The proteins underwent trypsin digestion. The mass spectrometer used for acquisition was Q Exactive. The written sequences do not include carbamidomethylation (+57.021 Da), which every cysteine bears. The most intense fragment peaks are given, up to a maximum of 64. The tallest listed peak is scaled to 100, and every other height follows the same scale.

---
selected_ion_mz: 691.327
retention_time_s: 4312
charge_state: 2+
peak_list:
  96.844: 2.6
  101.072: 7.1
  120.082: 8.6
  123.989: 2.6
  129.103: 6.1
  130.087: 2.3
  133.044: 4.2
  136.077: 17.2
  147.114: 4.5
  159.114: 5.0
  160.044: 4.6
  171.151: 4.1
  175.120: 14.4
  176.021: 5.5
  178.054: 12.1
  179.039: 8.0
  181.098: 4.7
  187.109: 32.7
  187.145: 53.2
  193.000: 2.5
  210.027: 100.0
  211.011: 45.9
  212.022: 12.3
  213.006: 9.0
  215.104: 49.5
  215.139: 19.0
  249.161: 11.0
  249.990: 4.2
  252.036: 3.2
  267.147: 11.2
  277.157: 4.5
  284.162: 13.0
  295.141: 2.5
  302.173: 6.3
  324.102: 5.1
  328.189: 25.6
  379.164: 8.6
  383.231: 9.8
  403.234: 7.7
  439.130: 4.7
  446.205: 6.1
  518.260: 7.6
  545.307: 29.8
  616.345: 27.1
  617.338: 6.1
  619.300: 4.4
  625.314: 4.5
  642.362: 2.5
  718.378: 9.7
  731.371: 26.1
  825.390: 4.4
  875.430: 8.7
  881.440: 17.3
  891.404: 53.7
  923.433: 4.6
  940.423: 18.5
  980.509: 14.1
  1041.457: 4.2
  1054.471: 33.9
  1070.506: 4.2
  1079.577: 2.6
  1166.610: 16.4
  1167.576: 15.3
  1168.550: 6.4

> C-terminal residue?
It is arginine (R).

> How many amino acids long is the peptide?
It contains 12 residues.

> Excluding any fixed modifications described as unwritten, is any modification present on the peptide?
No reportable modification.

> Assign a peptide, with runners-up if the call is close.
1. DVLYCDAPSSVR (confidence 99%)

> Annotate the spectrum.
891.404: y8, 215.104: b2, 1054.471: y9, 187.109: a2, 545.307: y5, 616.345: y6, 731.371: y7, 328.189: b3, 136.077: Y immonium, 175.120: y1, 446.205: y8^2, 439.130: int(YCD), 133.044: C(cam) immonium
Probable second peptide in the scan: TISVVYTVDQGAK [z=2] - 147.114: y1, 215.139: b2, 302.173: b3, 403.234: y4, 518.260: y5, 718.378: y7, 881.440: y8, 980.509: y9, 1079.577: y10, 1166.610: y11